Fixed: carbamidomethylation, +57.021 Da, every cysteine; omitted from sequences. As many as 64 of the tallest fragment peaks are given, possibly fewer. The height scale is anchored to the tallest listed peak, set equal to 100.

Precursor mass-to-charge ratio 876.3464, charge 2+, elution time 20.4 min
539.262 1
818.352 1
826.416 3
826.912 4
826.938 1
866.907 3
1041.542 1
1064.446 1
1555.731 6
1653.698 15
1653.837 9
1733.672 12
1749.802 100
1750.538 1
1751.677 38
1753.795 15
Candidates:
- ENRDIEIS(ph)T(ph)EEEK, toss-up, 60%
Measured neutral mass: 1750.678 Da
Peak identities:
- 1751.677: precursor

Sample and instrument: The biological material was derived from Homo sapiens. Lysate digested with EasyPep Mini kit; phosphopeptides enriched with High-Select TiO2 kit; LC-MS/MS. Experimental condition: strain: HEK293T; material: cell lysate; extract: TiO2 phosphopeptide enrichment. Cleavage enzyme: trypsin.